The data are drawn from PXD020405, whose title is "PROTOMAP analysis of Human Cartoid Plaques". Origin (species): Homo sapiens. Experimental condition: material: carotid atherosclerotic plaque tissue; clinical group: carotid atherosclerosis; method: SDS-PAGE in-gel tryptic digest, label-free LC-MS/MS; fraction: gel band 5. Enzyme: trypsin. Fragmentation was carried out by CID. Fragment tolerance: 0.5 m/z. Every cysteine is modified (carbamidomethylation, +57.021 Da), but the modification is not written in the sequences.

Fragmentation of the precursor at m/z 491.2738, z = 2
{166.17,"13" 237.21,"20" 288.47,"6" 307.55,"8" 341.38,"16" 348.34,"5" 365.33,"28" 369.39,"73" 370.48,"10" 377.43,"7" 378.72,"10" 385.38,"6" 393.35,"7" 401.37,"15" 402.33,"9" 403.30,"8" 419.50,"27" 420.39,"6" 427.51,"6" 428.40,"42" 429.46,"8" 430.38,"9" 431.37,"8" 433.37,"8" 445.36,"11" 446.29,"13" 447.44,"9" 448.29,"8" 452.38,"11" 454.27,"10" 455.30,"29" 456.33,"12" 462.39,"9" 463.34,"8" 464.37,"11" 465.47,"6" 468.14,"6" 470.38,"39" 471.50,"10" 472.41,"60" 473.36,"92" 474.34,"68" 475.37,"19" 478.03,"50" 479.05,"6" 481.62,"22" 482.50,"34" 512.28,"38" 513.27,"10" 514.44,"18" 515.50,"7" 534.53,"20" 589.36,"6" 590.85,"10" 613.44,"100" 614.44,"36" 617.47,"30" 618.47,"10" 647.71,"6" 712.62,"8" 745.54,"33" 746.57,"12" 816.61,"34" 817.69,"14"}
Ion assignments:
  166.17 y1 +F
  237.21 y2 +A
  365.33 y3 +Q
  512.28 y4 +F
  613.44 y5 +T
  369.39 b4
  470.38 b5 +T
  617.47 b6 +F
  745.54 b7 +Q
  816.61 b8 +A
  348.34 y3-NH3
  452.38 b5-H2O
  341.38 a4
  482.50 precursor-H2O^2
  370.48 b4 iso1
  471.50 b5 iso1
  513.27 y4 iso1
  614.44 y5 iso1
  618.47 b6 iso1
  746.57 b7 iso1
  817.69 b8 iso1
Likeliest peptide: LGVVTFQAF (very high)
Mods: none | Explained intensity: 45% | Backbone bonds with an ion: 5 of 8 | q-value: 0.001 | Residues whose order the peaks leave open: L1-V4